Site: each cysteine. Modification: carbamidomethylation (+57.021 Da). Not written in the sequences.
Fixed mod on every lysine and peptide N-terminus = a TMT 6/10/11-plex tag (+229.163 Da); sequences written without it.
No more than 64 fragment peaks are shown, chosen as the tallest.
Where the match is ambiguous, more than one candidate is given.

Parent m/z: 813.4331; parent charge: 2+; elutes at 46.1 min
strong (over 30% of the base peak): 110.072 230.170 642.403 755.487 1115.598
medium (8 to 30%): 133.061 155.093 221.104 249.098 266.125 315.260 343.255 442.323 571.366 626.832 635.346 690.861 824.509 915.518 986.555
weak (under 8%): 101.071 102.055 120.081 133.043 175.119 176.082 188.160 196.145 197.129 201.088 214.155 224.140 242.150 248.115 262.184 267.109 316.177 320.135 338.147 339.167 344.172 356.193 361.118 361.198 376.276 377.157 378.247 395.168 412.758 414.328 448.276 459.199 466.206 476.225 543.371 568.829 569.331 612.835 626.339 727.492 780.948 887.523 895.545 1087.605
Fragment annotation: 133.061 [y1 +N], 343.255 [b1 +L], 442.323 [b2 +V], 571.366 [b3 +E], 642.403 [b4 +A], 755.487 [b5 +L], 915.518 [b6 +C], 986.555 [b7 +A], 1115.598 [b8 +E], 626.832 [b9²⁺ +H], 690.861 [b10²⁺ +Q], 356.193 [y3-H2O], 315.260 [a1], 414.328 [a2], 543.371 [a3], 727.492 [a5], 887.523 [a6], 1087.605 [a8], 201.088 [internal-EA], 214.155 [internal-QI-CO], 242.150 [internal-QI], 249.098 [internal-EH-H2O], 266.125 [internal-HQ], 267.109 [internal-EH], 320.135 [internal-AEH-H2O], 338.147 [internal-AEH], 361.118 [internal-CAE], 377.157 [internal-EHQ-H2O], 395.168 [internal-EHQ], 466.206 [internal-AEHQ], 101.071 [immonium Q], 102.055 [immonium E], 110.072 [immonium H], 133.043 [immonium C(cam)], 230.170 [intact tag]
Interpretation: LVEALCAEHQIN (0.99)
Modifications: only the fixed ones
Calculated mass: 1624.8446 Da
Precursor error: +4.3 ppm
Backbone bonds with an ion: 11 of 11
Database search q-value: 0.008
Protein: Small ribosomal subunit protein eS12 (Rps12, P63323)
Position in protein: 64-75
Organism: Mus musculus
Precursor neutral mass: 1624.852 Da
Stretches of unproven order: none

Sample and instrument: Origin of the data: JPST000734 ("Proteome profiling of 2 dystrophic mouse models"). The sample was taken from Mus musculus. Experimental condition: strain: C57BL/6 background; material: tibialis anterior muscle; health: mixed: healthy and Duchenne muscular dystrophy models; multiplexed genotypes: wild type, mdx, mdx52 (3 mice each); fraction: IEF fraction 47. For digestion, trypsin was used. These are HCD spectra acquired on Q Exactive.